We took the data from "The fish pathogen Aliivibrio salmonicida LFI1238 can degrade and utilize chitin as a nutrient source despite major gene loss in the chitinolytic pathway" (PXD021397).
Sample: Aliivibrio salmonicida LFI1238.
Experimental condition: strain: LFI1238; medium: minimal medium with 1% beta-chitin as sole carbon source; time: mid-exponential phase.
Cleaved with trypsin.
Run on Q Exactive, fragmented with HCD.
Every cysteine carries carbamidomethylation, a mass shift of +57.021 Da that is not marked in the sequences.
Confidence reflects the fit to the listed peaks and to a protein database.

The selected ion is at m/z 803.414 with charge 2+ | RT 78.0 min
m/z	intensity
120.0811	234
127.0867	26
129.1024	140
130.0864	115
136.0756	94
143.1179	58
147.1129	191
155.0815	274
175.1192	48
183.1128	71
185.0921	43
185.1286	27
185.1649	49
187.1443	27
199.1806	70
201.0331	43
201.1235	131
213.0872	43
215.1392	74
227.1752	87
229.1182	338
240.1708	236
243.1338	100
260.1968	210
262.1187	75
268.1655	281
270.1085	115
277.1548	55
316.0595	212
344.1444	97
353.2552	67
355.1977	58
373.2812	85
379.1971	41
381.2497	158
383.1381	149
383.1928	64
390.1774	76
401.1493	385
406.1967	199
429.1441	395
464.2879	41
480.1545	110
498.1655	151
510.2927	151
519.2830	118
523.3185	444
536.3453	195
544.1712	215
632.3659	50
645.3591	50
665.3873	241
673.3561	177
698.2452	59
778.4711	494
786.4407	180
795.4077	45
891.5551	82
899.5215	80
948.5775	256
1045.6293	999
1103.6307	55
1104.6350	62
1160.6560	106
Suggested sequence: CGDLDPGIIEYLLK, 0.99
Mods: only the fixed ones; Theoretical neutral mass: 1604.8120 Da; Backbone bonds with an ion: 10 of 13; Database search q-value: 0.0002
Peak labels:
1045.6293: y9
778.4711: y6
523.3185: y9++
268.1655: int. PGI
948.5775: y8
665.3873: y5
260.1968: y2
406.1967: int. IEY
536.3453: y4
147.1129: y1
673.3561: int. PGIIEY
381.2497: int. PGII
510.2927: int. PGIIE
129.1024: y1-H2O
519.2830: int. IIEY
270.1085: int. DPG
130.0864: y1-NH3
1160.6560: y10
344.1444: int. DLD
136.0756: Imm-Y
373.2812: y3
891.5551: y7
383.1928: int. LDPG